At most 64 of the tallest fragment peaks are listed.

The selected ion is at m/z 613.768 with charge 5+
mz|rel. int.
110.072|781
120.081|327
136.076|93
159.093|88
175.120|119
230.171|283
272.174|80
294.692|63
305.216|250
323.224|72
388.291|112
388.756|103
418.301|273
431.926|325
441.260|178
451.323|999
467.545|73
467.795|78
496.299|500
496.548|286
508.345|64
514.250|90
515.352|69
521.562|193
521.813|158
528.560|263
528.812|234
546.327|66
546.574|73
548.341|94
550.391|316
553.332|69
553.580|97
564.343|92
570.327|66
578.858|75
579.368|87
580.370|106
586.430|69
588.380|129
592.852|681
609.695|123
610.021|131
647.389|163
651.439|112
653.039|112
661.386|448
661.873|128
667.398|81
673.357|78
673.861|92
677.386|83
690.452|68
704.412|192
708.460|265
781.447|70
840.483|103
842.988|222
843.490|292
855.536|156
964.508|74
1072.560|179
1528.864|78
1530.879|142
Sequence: (+304.21)-K(+304.21)EFGGGHIK(+304.21)DEVFGTVK(+304.21)
Match probability: 99%
Also possible: nothing close
Modified residues: a TMTpro tag on the N-terminus, a TMTpro tag on K1, a TMTpro tag on K9 and a TMTpro tag on K17
Elemental formula: C116[13C]28H230N26[15N]8O37
Monoisotopic mass: 3063.7863 Da
Bond coverage: 9 of 16
Source protein: Twinfilin-1 (Twf1, Q91YR1)
Protein's organism: Mus musculus
Order taken from the database: K1-G5, I8-E11
Ions assigned:
| m/z | ion |
|---|---|
| 451.323 | y1 |
| 550.391 | y2 |
| 651.439 | y3 |
| 708.460 | y4 |
| 855.536 | y5 |
| 564.343 | b5++ |
| 592.852 | b6++ |
| 661.386 | b7++ |
| 441.260 | b7+++ |
| 704.412 | b11+++ |
| 690.452 | y4-H2O |
| 677.386 | internal K(+304.21)DE |
| 110.072 | H immonium |
| 120.081 | F immonium |
| 305.216 | whole tag |

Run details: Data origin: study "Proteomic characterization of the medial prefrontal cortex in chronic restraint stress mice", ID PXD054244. The sample originates from Mus musculus. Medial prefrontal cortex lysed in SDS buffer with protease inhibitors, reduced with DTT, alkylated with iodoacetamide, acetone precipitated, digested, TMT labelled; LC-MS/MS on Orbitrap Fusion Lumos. Sample details: material: medial prefrontal cortex. The digestion used trypsin. Acquisition instrument: Orbitrap Fusion Lumos.